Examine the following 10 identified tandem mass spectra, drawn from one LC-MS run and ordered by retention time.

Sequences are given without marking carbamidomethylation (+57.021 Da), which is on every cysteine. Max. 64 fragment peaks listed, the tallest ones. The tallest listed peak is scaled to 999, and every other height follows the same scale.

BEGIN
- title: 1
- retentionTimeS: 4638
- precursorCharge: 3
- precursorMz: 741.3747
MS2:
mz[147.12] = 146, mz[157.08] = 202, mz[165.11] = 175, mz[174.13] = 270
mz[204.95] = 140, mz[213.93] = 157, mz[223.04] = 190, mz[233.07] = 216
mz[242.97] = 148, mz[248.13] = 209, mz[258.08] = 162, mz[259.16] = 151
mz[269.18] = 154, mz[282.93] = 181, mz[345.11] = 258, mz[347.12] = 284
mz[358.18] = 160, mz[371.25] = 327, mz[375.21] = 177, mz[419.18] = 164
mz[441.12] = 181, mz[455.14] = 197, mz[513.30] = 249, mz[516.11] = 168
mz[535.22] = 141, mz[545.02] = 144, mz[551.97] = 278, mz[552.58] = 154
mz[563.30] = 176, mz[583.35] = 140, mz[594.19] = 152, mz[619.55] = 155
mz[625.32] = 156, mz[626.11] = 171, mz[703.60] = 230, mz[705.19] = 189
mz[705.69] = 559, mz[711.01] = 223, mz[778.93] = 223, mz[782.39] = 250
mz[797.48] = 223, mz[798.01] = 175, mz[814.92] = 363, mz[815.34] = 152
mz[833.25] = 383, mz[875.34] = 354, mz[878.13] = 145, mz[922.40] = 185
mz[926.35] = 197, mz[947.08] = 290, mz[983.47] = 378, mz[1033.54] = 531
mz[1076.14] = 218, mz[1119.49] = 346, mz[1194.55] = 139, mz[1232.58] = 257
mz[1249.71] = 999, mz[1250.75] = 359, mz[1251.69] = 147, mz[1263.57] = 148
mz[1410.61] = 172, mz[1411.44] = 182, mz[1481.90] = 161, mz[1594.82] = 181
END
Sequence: GVTGGSVAIACPYNPKESSSLK, probability 90%
Precursor error: -1.2 ppm | Cleavages seen: 10 of 21 | Observed mass: 2221.102 Da | Order taken from the database: G1-V2, S6-V7, I9-A10, P12-N14, P15-S19, S20-L21
Fragment assignments: 147.12 [y1]; 157.08 [b2]; 174.13 [y3(2+)]; 258.08 [b3]; 347.12 [y3]; 441.12 [b6-18]; 625.32 [y11(2+)]; 705.69 [y12(2+)]; 797.48 [y14(2+)]; 833.25 [y15(2+)]; 875.34 [y8]; 926.35 [y17(2+)]; 983.47 [y19(2+)]; 1033.54 [y20(2+)]; 1232.58 [y11-17]; 1249.71 [y11]; 1250.75 [y11 M+1]

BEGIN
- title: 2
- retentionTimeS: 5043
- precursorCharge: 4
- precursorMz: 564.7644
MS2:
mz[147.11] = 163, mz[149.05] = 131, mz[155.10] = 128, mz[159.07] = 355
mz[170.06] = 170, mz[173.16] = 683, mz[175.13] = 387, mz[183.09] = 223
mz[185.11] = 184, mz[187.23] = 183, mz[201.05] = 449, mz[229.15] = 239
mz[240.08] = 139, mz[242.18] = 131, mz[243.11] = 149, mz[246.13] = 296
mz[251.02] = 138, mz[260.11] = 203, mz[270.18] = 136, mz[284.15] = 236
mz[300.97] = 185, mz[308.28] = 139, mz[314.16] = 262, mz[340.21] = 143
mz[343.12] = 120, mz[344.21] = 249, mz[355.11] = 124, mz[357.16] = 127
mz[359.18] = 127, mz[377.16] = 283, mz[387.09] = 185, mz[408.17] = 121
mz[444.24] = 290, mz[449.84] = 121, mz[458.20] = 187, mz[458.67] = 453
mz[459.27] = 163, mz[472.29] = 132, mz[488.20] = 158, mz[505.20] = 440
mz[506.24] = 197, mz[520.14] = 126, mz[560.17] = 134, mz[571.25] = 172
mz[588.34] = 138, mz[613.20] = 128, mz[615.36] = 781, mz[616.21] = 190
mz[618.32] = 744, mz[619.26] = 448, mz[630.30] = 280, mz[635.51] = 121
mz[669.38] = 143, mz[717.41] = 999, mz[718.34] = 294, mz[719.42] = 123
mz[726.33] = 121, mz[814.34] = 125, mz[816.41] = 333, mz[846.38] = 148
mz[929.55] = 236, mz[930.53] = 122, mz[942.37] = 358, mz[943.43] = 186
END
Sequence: YSEAHPQEPADGQEVLQAMR, probability 99%
Precursor error: +0.4 ppm | Cleavages seen: 10 of 19 | Observed mass: 2255.028 Da | Order taken from the database: Y1-S2, E3-P6, Q7-E8, P9-D11, G12-Q13, A18-M19
Fragment assignments: 175.13 [y1]; 251.02 [b2]; 343.12 [b6(2+)]; 359.18 [y3-18 or y6(2+)]; 377.16 [y3]; 488.20 [y4-17 or y8(2+)]; 505.20 [y4]; 506.24 [y4 M+1]; 613.20 [b11(2+)]; 618.32 [y5]; 717.41 [y6]; 718.34 [y6 M+1]; 846.38 [y7]; 942.37 [b8]; 943.43 [b8 M+1]

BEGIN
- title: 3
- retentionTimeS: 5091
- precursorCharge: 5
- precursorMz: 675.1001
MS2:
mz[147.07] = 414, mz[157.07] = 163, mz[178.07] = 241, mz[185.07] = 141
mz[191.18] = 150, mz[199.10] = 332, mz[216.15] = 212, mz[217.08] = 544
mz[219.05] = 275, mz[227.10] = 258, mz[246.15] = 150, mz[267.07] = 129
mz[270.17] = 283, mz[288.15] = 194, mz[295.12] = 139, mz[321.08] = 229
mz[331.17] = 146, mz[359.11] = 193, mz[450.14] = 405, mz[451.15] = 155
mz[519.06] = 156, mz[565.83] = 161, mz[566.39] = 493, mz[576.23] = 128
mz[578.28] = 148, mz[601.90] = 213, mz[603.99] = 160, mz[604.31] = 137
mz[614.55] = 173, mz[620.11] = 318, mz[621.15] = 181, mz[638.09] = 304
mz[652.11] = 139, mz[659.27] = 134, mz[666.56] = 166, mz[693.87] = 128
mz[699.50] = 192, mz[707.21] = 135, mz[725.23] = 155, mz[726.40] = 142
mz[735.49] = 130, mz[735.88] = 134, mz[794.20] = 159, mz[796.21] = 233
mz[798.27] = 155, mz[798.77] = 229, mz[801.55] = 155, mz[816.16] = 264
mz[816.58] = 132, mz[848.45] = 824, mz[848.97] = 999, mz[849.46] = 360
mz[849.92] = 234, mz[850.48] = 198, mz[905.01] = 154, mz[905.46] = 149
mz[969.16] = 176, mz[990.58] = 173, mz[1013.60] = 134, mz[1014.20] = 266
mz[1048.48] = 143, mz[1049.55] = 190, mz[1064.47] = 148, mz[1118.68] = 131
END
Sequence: CCESTSEDCM(ox)ASELPEHTIKICQNLSKK, probability 99%
Precursor error: +1.0 ppm | Cleavages seen: 11 of 27 | Observed mass: 3370.464 Da | Order taken from the database: S4-T5, E7-M10, A11-E13, P15-E16, H17-I19, I21-K27
Fragment assignments: 147.07 [y1]; 321.08 [b2]; 450.14 [b3]; 451.15 [b3 M+1]; 519.06 [b4-18]; 566.39 [y14(3+)]; 603.99 [y15(3+)]; 620.11 [b5-18]; 638.09 [b5]; 699.50 [y6-18 or y18(3+)]; 707.21 [b6-18]; 725.23 [b6]; 735.49 [y12(2+)]; 848.45 [y14(2+)]; 905.01 [y15(2+)]; 990.58 [y8]; 1048.48 [y18(2+)]; 1118.68 [y9]

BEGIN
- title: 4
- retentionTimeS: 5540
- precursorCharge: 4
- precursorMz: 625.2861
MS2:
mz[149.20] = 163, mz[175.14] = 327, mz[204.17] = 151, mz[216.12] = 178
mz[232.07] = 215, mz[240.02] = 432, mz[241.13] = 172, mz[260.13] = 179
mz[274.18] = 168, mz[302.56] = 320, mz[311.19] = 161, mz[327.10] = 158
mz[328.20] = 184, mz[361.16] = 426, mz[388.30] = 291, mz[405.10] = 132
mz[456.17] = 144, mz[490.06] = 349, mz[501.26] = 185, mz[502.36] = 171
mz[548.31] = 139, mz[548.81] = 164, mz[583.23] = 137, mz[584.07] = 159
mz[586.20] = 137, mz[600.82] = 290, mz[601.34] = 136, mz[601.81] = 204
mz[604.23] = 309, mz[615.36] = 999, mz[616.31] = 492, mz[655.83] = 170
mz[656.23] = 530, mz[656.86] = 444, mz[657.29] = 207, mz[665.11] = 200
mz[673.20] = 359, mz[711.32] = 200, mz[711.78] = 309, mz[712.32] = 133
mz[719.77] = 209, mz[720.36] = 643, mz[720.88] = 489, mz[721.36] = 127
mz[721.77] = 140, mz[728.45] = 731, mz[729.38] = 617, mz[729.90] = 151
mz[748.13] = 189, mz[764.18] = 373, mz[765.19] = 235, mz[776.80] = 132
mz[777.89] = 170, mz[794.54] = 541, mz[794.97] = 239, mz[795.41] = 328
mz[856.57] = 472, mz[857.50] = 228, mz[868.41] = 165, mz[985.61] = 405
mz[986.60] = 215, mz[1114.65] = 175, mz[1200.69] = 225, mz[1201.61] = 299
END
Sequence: CAEENCFMQQSQEKINLNVR, probability 99%
Precursor error: +0.2 ppm | Cleavages seen: 16 of 19 | Observed mass: 2497.115 Da | Order taken from the database: C1-A2, M8-Q9, S11-Q12
Fragment assignments: 175.14 [y1]; 204.17 [a2]; 232.07 [b2]; 274.18 [y2]; 361.16 [b3]; 388.30 [y3]; 490.06 [b4]; 501.26 [y4]; 586.20 [b5-18]; 600.82 [y10(2+)]; 604.23 [b5]; 615.36 [y5]; 616.31 [y5 M+1]; 665.11 [y11(2+)]; 728.45 [y6]; 764.18 [b6]; 765.19 [b6 M+1]; 794.54 [y13(2+)]; 856.57 [y7]; 857.50 [y7 M+1]; 868.41 [y14(2+)]; 985.61 [y8]; 986.60 [y8 M+1]; 1200.69 [y10]

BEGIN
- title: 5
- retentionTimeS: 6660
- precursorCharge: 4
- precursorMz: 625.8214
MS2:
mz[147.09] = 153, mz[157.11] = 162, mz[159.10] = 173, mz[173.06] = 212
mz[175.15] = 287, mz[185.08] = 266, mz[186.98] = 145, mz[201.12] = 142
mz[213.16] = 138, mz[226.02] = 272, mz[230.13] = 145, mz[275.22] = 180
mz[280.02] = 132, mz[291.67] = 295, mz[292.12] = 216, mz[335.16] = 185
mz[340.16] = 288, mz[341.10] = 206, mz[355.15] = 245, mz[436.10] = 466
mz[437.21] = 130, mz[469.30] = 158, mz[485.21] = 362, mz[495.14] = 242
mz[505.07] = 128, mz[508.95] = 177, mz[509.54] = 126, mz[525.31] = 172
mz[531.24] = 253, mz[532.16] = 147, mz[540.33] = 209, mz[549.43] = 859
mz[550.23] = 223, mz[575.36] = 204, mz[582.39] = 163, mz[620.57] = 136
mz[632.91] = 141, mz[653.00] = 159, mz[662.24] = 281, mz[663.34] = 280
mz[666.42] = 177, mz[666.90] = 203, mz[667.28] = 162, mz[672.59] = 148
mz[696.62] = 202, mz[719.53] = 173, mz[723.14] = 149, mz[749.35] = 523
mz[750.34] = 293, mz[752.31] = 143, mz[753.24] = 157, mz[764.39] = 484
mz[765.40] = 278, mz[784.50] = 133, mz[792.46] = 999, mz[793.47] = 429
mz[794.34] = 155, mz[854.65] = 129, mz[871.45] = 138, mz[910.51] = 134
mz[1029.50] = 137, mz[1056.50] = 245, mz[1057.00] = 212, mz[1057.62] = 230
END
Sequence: SGRPSPPIPQENAISGYSLLTCR, probability 99%
Precursor error: +1.0 ppm | Cleavages seen: 12 of 22 | Observed mass: 2499.256 Da | Order taken from the database: S1-S5, P9-Q10, E11-A13, S15-Y17, S18-L19
Fragment assignments: 157.11 [y1-18]; 175.15 [y1]; 275.22 [y4(2+)]; 291.67 [b6(2+)]; 335.16 [y2]; 340.16 [b7(2+)]; 436.10 [y3]; 437.21 [y3 M+1]; 485.21 [b5]; 509.54 [b10(2+)]; 531.24 [y4-18]; 549.43 [y4]; 550.23 [y4 M+1]; 582.39 [b6]; 662.24 [y5 or b7-17]; 666.42 [b13(2+)]; 723.14 [b14(2+)]; 749.35 [y6]; 750.34 [y6 M+1]; 764.39 [a8]; 792.46 [b8]; 793.47 [b8 M+1]; 871.45 [b9-18]; 1056.50 [y9]

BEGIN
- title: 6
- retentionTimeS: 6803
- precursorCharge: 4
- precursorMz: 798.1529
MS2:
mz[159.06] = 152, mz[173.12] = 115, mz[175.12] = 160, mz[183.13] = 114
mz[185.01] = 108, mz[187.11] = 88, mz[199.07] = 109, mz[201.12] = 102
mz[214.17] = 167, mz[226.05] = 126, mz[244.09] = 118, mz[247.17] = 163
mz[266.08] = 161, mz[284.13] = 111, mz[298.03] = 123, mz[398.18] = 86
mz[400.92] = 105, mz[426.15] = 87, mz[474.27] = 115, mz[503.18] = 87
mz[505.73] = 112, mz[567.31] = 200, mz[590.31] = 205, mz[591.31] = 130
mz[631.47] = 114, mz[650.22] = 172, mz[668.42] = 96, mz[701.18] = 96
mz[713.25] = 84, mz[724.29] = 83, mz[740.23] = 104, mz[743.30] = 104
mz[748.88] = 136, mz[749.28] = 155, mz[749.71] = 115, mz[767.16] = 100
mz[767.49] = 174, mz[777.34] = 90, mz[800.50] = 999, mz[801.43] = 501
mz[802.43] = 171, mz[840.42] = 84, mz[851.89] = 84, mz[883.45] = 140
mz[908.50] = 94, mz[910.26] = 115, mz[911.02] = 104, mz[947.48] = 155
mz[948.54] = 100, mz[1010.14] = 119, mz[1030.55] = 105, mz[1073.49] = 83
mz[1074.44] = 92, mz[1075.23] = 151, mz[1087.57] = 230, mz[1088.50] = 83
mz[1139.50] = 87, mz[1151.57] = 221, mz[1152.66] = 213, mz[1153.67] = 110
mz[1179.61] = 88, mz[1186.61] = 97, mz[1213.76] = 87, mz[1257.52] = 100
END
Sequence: HQSTITVNEEGTQAAAVTTVGFM(ox)PLSTQVR, probability 90%
Precursor error: +1.7 ppm | Cleavages seen: 14 of 29 | Observed mass: 3188.582 Da | Order taken from the database: H1-Q2, S3-I5, N8-E9, G11-Q13, A15-V20, G21-F22, P24-L25, T27-V29
Fragment assignments: 175.12 [y1]; 266.08 [b2]; 284.13 [b5(2+)]; 400.92 [y7(2+)]; 474.27 [y8(2+)]; 503.18 [y4]; 505.73 [b9(2+)]; 567.31 [b5]; 590.31 [y5]; 668.42 [b6]; 748.88 [b14(2+)]; 767.49 [b7]; 800.50 [y7]; 801.43 [y7 M+1]; 883.45 [y17(2+)]; 947.48 [y8]; 948.54 [y8 M+1]; 1139.50 [b10]; 1151.57 [y10]; 1186.61 [b23-18(2+)]

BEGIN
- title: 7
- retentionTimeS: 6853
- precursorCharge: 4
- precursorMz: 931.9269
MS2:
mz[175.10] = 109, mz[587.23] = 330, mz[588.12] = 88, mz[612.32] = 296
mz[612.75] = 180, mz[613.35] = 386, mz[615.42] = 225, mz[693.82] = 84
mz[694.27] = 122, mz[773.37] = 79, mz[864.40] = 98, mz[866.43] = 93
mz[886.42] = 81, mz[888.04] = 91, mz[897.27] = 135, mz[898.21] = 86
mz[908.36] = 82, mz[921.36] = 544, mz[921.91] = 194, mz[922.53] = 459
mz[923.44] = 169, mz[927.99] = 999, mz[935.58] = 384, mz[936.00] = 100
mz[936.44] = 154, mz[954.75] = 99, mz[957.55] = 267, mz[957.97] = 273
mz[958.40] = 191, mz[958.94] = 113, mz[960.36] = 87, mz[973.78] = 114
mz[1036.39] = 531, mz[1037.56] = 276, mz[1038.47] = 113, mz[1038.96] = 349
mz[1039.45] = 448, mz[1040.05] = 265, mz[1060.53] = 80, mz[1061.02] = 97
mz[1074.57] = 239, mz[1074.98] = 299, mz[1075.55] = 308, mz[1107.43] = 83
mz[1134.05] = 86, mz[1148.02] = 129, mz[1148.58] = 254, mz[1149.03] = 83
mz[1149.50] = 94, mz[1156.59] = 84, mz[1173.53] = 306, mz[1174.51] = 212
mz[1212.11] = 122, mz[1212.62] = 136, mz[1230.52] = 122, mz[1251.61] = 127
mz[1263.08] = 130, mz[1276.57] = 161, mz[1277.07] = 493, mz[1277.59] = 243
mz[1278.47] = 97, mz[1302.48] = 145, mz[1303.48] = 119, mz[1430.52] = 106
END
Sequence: GLLGRDIRVEDCCLNAAYAFQEHDGGLCQACR, probability 99%
Precursor error: +0.6 ppm | Cleavages seen: 16 of 31 | Observed mass: 3723.678 Da | Order taken from the database: G1-D6, I7-D11, C12-N15, G26-L27, C28-Q29, A30-C31
Fragment assignments: 175.10 [y1]; 587.23 [y10(2+)]; 612.32 [b6]; 612.75 [b11(2+)]; 694.27 [y5]; 864.40 [y7]; 886.42 [b15(2+)]; 921.36 [y8]; 921.91 [b16(2+)]; 935.58 [b24(3+)]; 954.75 [b25(3+)]; 957.55 [b17(2+)]; 1036.39 [y9]; 1037.56 [y9 M+1]; 1039.45 [b18(2+)]; 1074.98 [b19(2+)]; 1107.43 [b29(3+)]; 1148.02 [b20(2+) or y29(3+)]; 1173.53 [y10]; 1174.51 [y10 M+1]; 1212.11 [b21(2+)]; 1277.07 [b22(2+)]; 1302.48 [y11]; 1303.48 [y11 M+1]; 1430.52 [y12]

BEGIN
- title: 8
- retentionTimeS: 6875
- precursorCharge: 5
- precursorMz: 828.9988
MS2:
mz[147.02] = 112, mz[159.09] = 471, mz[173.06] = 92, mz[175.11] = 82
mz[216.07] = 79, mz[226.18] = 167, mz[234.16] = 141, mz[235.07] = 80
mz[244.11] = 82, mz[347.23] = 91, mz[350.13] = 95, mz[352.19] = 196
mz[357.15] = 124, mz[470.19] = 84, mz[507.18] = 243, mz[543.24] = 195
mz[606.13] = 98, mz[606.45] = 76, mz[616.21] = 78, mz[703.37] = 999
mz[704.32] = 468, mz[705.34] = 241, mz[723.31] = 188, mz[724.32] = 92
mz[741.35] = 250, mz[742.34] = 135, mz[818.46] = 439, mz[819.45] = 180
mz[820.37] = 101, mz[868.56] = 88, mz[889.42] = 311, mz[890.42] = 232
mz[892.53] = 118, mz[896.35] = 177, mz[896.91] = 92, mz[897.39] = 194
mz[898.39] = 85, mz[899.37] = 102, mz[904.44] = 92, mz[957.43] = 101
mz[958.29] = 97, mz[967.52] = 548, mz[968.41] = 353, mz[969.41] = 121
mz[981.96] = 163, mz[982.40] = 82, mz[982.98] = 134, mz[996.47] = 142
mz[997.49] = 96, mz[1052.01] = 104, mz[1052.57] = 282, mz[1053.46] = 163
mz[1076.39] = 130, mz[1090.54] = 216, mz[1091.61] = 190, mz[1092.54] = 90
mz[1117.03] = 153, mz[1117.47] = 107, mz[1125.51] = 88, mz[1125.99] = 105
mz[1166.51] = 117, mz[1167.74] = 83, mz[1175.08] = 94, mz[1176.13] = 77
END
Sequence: SSQQAASHVAPKETFTYEWTVPKEMGPTYADPVCLSK, probability 90%
Precursor error: -0.8 ppm | Cleavages seen: 14 of 36 | Observed mass: 4139.958 Da | Order taken from the database: Q3-V9, P11-E18, W19-T20, P22-T28, S36-K37
Fragment assignments: 147.02 [y1 or a2]; 159.09 [imm(W)]; 175.11 [b2]; 234.16 [y2]; 347.23 [y3]; 352.19 [y6(2+)]; 507.18 [y4]; 606.13 [y5]; 703.37 [y6]; 704.32 [y6 M+1]; 818.46 [y7]; 819.45 [y7 M+1]; 889.42 [y8]; 896.35 [b9]; 896.91 [y16(2+)]; 967.52 [b10]; 968.41 [b10 M+1]; 981.96 [b18(2+)]; 1052.57 [y9]; 1053.46 [y9 M+1]; 1125.99 [b20(2+)]; 1175.08 [b21(2+)]

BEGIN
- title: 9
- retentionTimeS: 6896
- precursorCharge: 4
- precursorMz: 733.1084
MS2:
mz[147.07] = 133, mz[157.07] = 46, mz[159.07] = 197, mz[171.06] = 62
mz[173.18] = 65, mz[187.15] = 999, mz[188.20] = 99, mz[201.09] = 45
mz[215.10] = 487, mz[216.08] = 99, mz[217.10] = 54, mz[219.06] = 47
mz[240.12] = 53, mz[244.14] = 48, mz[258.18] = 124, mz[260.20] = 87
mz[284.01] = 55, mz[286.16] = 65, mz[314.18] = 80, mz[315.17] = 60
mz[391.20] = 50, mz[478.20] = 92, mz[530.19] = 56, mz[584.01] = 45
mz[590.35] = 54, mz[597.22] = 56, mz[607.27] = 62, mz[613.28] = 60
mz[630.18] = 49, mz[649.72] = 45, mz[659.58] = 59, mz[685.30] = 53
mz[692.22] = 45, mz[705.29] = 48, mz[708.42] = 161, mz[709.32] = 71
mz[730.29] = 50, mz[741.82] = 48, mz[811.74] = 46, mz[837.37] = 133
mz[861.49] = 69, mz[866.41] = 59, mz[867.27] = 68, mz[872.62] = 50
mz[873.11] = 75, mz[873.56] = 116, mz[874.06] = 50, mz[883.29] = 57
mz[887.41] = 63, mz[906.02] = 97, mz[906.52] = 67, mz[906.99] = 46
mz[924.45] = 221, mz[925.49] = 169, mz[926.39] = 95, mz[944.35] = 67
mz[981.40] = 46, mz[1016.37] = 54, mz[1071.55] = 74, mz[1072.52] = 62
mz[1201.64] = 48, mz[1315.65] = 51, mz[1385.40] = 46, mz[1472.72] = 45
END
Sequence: TLVWSEKEQVEKSANEFSETESMLK, probability 99%
Precursor error: -0.6 ppm | Cleavages seen: 12 of 24 | Observed mass: 2928.404 Da | Order taken from the database: T1-L2, W4-K12, S13-E16
Fragment assignments: 147.07 [y1]; 159.07 [imm(W)]; 187.15 [a2]; 215.10 [b2]; 260.20 [y2]; 286.16 [a3]; 314.18 [b3]; 391.20 [y3]; 478.20 [y4]; 590.35 [y5-17]; 607.27 [y5]; 708.42 [y6]; 709.32 [y6 M+1]; 837.37 [y7]; 906.02 [y16-18(2+) or y23(3+)]; 924.45 [y8]; 1071.55 [y9]; 1072.52 [y9 M+1]; 1472.72 [y13]

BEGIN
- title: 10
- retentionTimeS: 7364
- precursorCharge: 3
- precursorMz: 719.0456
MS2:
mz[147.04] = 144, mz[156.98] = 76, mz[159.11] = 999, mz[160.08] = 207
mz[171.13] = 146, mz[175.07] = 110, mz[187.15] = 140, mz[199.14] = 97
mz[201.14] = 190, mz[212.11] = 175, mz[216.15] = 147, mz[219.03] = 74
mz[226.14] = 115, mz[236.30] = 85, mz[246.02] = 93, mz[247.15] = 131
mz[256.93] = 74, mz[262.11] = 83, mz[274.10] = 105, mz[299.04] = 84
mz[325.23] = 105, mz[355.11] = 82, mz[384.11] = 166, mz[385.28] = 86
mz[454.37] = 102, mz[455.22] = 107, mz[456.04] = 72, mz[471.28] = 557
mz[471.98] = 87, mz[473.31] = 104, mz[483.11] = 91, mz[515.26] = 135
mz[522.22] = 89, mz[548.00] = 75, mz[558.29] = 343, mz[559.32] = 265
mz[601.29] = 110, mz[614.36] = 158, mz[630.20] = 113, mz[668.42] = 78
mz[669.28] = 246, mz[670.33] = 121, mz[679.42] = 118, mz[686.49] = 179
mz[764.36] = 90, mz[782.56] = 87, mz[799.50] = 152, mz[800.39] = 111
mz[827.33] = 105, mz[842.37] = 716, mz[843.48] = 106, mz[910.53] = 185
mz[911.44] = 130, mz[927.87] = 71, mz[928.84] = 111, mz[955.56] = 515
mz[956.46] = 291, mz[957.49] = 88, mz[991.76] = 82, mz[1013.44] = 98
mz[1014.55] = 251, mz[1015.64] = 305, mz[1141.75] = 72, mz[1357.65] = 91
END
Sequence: KPQEMIDIWSQLQSPNLK, probability 99%
Precursor error: +0.3 ppm | Cleavages seen: 11 of 17 | Observed mass: 2154.115 Da | Order taken from the database: K1-P2, Q3-E4, I6-D7, S10-Q11, P15-L17
Fragment assignments: 147.04 [y1]; 159.11 [imm(W)]; 226.14 [b2]; 236.30 [y4(2+)]; 455.22 [a4]; 471.28 [y4]; 483.11 [b4]; 558.29 [y5]; 601.29 [y10(2+)]; 614.36 [b5]; 668.42 [y6-18]; 686.49 [y6]; 799.50 [y7]; 842.37 [b7]; 843.48 [b7 M+1]; 910.53 [y8-17]; 911.44 [y8-17 M+1]; 955.56 [b8]; 956.46 [b8 M+1]; 1014.55 [y9]; 1141.75 [b9]

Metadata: The origin of the sample is Mus musculus. Digested with trypsin. Low-resolution MS/MS; allow 0.5 m/z on fragment masses.